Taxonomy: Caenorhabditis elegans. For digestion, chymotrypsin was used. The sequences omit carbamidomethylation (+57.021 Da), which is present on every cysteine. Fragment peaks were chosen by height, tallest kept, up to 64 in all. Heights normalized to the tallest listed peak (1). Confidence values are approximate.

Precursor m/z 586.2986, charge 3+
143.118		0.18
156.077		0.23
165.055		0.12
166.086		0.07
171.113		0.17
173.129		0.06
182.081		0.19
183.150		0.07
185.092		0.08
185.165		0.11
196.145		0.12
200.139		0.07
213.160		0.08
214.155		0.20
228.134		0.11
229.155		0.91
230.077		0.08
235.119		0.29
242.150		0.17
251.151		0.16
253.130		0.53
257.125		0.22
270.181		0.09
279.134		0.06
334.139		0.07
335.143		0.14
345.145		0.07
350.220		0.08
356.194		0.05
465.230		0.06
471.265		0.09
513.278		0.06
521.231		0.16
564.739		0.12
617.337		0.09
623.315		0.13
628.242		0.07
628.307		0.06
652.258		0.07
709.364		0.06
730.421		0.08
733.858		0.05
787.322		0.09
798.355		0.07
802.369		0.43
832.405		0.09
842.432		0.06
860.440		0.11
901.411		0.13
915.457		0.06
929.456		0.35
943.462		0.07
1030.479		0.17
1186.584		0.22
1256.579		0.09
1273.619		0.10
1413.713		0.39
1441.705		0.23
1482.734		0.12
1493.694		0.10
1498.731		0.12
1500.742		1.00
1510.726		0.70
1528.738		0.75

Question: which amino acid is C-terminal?
L/I (leucine or isoleucine).

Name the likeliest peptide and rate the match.
RLNESSDIDRSPASPL
Reliability: high

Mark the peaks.
229.155 is y2, 842.432 is y8, 513.278 is b4, 802.369 is b7, 915.457 is b8, 1030.479 is b9, 1186.584 is b10, 1273.619 is b11, 1441.705 is b13, 1528.738 is b14, 1256.579 is b11-NH3, 628.307 is b11-H2O++, 1510.726 is b14-H2O, 1413.713 is a13, 1500.742 is a14

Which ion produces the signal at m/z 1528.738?
m/z 1528.738: b14, the first 14 residues (RLNESSDIDRSPAS), charge 1+.